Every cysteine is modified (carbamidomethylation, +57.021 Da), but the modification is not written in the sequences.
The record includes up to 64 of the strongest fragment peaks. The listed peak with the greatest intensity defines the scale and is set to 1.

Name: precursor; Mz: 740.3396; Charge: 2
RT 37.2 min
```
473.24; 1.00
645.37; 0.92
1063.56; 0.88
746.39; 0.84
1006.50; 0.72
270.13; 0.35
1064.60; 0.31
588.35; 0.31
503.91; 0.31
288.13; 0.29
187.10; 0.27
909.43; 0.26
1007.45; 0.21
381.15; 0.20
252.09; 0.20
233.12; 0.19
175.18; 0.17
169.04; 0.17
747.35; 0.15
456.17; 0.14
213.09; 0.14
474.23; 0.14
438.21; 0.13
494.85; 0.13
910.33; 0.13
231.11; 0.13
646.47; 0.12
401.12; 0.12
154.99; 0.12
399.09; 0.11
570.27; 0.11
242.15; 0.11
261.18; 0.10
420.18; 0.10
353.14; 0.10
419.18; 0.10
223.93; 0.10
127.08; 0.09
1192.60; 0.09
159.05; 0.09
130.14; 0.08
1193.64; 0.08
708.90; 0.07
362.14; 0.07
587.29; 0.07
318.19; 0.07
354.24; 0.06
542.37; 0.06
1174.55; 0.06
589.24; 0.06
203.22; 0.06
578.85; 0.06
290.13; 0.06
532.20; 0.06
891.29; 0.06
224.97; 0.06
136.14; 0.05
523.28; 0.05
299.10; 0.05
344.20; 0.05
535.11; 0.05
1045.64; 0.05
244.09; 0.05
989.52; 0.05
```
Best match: EGTEGPYTGN[Deamidated]GGALR (confidence 95%)
Modifications: deamidation on N10; Chemical formula: C61H94N18O25; Explained intensity: 74%; Backbone bonds with an ion: 10 of 14; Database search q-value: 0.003; Residues the ladder does not order: E1-G2, G11-L14
Interpreted peaks: 175.18 [y1]; 473.24 [y5]; 588.35 [y6]; 645.37 [y7]; 746.39 [y8]; 909.43 [y9]; 1006.50 [y10]; 503.91 [y10 2+]; 1063.56 [y11]; 532.20 [y11 2+]; 1192.60 [y12]; 187.10 [b2]; 474.23 [b5]; 1007.45 [b10]; 570.27 [y6-H2O]; 494.85 [y10-H2O 2+]; 1045.64 [y11-H2O]; 523.28 [y11-H2O 2+]; 169.04 [b2-H2O]; 399.09 [b4-H2O]; 456.17 [b5-H2O]; 159.05 [a2]; 270.13 [b3-H2O or y2-H2O]; 288.13 [b3 or y2]; 136.14 [imm Y]; 589.24 [y6 iso1]; 646.47 [y7 iso1]; 747.35 [y8 iso1]; 910.33 [y9 iso1]; 1064.60 [y11 iso1]; 1193.64 [y12 iso1]

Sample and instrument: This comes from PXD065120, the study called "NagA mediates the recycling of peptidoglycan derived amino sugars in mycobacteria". Derived from Mycolicibacterium smegmatis. Recorded for this sample: material: whole cells; medium: Middlebrook 7H9; time: mid-exponential phase (OD600 0.8); genotype: nagA deletion mutant. enzyme=trypsin. For these measurements the instrument was Orbitrap Fusion. The fragment scans are low resolution (about ±0.5 m/z).